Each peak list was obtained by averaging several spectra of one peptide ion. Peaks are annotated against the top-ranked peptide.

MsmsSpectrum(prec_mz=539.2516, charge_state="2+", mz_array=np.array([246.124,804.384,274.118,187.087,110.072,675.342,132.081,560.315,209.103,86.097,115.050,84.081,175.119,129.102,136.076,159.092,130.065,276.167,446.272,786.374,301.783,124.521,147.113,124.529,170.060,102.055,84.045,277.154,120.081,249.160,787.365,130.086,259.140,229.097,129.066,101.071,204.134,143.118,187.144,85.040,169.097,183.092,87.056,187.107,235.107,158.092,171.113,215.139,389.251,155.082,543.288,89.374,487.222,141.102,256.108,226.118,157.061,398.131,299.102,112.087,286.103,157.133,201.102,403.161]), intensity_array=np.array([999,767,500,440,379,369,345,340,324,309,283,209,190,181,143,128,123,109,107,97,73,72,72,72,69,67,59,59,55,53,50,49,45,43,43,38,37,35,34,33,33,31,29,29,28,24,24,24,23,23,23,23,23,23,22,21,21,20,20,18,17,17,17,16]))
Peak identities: imm E-H2O 84.045, imm L/I 86.097, imm N 87.056, imm E 102.055, imm R-NH3 112.087, internal GI-CO 143.118, y1-NH3+ 158.092, imm W 159.092, internal GI 171.113, y1+ 175.119, internal IT-CO 187.144, internal IT 215.139, a2+ 246.124, b2-H2O+ 256.108, y2-NH3+ 259.140, b2+ 274.118, y2+ 276.167, y3+ 389.251, b3+ 403.161, y4+ 446.272, y8-NH3++ 487.222, y5-NH3+ 543.288, y5+ 560.315, y6+ 675.342, y7-H2O+ 786.374, y7-NH3+ 787.365, y7+ 804.384
Match: SWEDNGITR
Confidence: 0.99
Elemental formula: C45H68N14O17 | Calculated monoisotopic mass: 1076.4887 Da | Matched intensity: 56% | Protein's organism: Escherichia coli

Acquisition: Sample organism: Escherichia coli. Fragmentation: HCD.